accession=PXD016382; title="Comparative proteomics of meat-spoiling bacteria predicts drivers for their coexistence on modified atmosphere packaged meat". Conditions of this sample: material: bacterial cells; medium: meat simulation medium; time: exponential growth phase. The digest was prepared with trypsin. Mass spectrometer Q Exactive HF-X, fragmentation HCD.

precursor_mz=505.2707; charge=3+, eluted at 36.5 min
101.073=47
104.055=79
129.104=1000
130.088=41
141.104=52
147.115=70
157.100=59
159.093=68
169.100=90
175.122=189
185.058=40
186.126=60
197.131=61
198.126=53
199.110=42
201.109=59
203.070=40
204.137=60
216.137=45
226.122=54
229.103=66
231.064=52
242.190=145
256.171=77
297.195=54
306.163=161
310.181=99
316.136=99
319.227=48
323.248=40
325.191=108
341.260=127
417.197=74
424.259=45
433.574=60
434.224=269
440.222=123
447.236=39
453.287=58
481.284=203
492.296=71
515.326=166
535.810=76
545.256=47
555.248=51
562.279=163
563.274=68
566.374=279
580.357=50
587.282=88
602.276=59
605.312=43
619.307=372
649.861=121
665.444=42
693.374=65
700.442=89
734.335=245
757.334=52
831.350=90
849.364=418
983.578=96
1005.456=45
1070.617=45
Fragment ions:
ion	m/z
y1 +R	175.122
y2 +M	306.163
y3 +Q	434.224
y4 +Q	562.279
y5 +G	619.307
y6 +D	734.335
y7 +D	849.364
y9 +GV	1005.456
y11^2 +PA	587.282
b2 +LK	242.190
b3 +V	341.260
b6 +PAG	566.374
b7 +V	665.444
y3-NH3	417.197
y4-NH3	545.256
y5-NH3	602.276
y7-H2O	831.350
b3-H2O	323.248
internal-GV-CO	129.104
internal-PA-CO	141.104
internal-GV	157.100
internal-PA	169.100
internal-VP	197.131
internal-DD-CO	203.070
internal-PAG	226.122
internal-DD	231.064
internal-VPAG	325.191
internal-PAGVD	440.222
internal-PAGVDD	555.248
Q immonium	101.073
M immonium	104.055
Putative peptide: LKVPAGVDDGQQMR
Assignment confidence: 99%
PTMs: none
Chemical formula: C63H108N20O21S
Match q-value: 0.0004
Organism: Brochothrix thermosphacta
Precursor neutral mass: 1512.790 Da
Residues whose order the peaks leave open: L1-K2, P4-A5
Probably co-isolated: KSPMSPWGKPTLGK, 3+, precursor 505.29. Ions: y1 147.115, y2 204.137, b2 216.137, y5 515.326, y7 700.442, y9 983.578, y10 1070.617